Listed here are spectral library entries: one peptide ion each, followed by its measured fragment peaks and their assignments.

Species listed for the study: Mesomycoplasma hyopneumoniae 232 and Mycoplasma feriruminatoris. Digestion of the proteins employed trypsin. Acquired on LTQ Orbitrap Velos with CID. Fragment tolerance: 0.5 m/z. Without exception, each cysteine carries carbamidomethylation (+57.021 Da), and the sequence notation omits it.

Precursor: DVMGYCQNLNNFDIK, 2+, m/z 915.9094
809.1,100% [y13(2+)]
750.4,73% [y6]
1265.7,63% [y10]
977.5,51% [y8]
863.5,38% [y7]
1105.6,34% [y9]
1081.5,29% [b9]
1266.7,29% [y10 isotope]
800.5,27%
636.3,26% [y5]
1485.7,25% [y12]
751.4,17% [y6 isotope]
522.3,17% [y4]
978.5,16% [y8 isotope]
1088.7,15% [y9-NH3]
375.3,14% [y3]
1571.7,14% [b13]
743.5,13% [y12(2+)]
1082.5,13% [b9 isotope]
633.5,13% [y10(2+)]
1486.7,13% [y12 isotope]
1248.7,13% [y10-NH3]
566.3,12% [b5]
1428.8,12% [y11]
1195.7,11% [b10]
1685.8,11% [b14 isotope]
1106.6,11% [y9 isotope]
854.3,11% [b7]
1456.7,11% [b12]
1684.8,10% [b14]
714.9,9% [y11(2+)]
1064.6,9%
403.2,9% [b4]
1439.7,9% [b12-NH3]
1572.8,9% [b13 isotope]
864.5,9% [y7 isotope]
538.3,8% [a5]
726.3,8% [b6]
1309.6,8% [b11]
1457.6,8% [b12 isotope]
733.5,7% [y6-NH3]
1667.7,7% [b14-NH3]
968.4,7% [b8]
734.7,6%
1249.5,6% [y10-NH3 isotope]
640.2,6%
791.5,6%
846.5,6% [y7-NH3]
850.4,6%
1292.6,5% [b11-NH3]
637.3,5% [y5 isotope]
855.2,5% [b7 isotope]
867.5,5%
1357.6,5%
1468.7,5% [y12-NH3]
1089.7,5% [y9-NH3 isotope]
1063.4,5% [b9-H2O]
1440.6,5% [b12-NH3 isotope]
625.0,5%
960.5,5% [y8-NH3]
858.2,5%
719.3,5%
1247.8,5%
836.5,5% [b7-H2O]
Reliability: firm, 99%

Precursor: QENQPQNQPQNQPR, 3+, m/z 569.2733
739.4,100% [y6]
604.0,65% [y10(2+)]
484.4,58% [b8(2+)]
370.3,50% [y6(2+)]
475.4,40% [b8-H2O(2+)]
500.2,39% [b4]
740.4,34% [y6 isotope]
468.1,27%
595.5,26%
483.2,26% [b4-NH3]
731.5,26%
725.3,21% [b6 or y12(2+)]
482.2,20% [b4-H2O]
420.3,19% [b7(2+)]
505.8,18%
514.3,18% [y4]
717.6,17%
730.6,17%
658.5,16%
601.4,15%
491.4,15% [y8(2+)]
542.2,15%
272.2,13% [y2]
428.8,13%
537.8,13%
467.2,12%
522.7,12%
466.4,12%
642.3,12% [y5]
709.5,12%
722.1,11%
718.3,11% [b12(2+)]
967.5,11% [b8]
411.6,11%
521.3,10%
732.5,10%
454.3,9%
425.4,9%
586.9,9%
752.0,9%
950.4,9%
465.2,8%
363.2,8%
226.0,8%
641.3,8%
700.5,8%
535.0,8%
659.5,8%
340.2,7%
434.3,7% [y7(2+)]
532.5,7%
743.0,7%
708.3,7% [b6-NH3]
471.4,7%
501.3,7% [b4 isotope]
981.6,7% [y8]
307.7,6%
604.9,6%
462.9,6%
964.7,6%
533.6,6%
243.2,6%
538.9,6%
451.3,6%
Reliability: firm, 99%